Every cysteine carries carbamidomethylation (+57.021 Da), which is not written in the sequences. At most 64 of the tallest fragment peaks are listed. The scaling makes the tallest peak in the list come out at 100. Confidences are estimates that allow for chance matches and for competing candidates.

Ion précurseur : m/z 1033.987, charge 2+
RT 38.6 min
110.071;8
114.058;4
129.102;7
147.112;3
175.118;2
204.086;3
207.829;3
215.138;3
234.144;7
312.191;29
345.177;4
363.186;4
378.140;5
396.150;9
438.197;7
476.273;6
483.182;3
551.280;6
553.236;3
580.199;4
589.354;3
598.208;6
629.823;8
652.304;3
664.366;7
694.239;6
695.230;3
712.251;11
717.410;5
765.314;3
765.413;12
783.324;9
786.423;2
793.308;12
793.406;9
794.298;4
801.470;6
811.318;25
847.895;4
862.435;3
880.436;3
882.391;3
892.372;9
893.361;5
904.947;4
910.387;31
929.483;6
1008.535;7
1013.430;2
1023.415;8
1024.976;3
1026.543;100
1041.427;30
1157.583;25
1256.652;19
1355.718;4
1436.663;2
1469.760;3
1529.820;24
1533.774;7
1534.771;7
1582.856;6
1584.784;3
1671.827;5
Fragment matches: y1 +K at 147.11, y2 +S at 234.14, y3 +E at 363.19, y4 +I at 476.27, y5 +I at 589.35, y6 +Q at 717.41, y8 +PD at 929.48, y9 +P at 1026.54, y10 +M at 1157.58, y11 +V at 1256.65, y12 +V at 1355.72, y13 +N at 1469.76, y14 +D at 1584.78, y15 +S at 1671.83, y16 2+ +H at 904.95, b3 +EEH at 396.15, b4 +S at 483.18, b5 +D at 598.21, b6 +N at 712.25, b7 +V at 811.32, b8 +V at 910.39, b9 +M at 1041.43, y1-H2O at 129.10, y3-H2O at 345.18, y9-H2O at 1008.54, b3-H2O at 378.14, b5-H2O at 580.20, b6-H2O at 694.24, b6-NH3 at 695.23, b7-H2O at 793.31, b7-NH3 at 794.30, b8-H2O at 892.37, b8-NH3 at 893.36, b9-H2O at 1023.42, a7 at 783.32, a8 at 882.39, a9 at 1013.43, precursor-H2O 2+ at 1024.98, PPDQ internal at 438.20, PPDQI internal at 551.28, PPDQII internal at 664.37, imm. H at 110.07
Leading candidate: EEHSDNVVMPPDQIIESK
ID confidence: 99%
Elemental formula: C87H139N23O33S
Intensity explained: 75%
Residues the ladder does not order: P11-D12

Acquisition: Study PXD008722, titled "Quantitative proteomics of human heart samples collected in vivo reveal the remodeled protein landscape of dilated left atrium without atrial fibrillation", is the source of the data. The analysed material came from Homo sapiens. Sample conditions: material: right atrium biopsy; clinical group: mitral valve regurgitation; fraction: 3. Proteolysis: trypsin. Data were collected with HCD fragmentation on Q Exactive.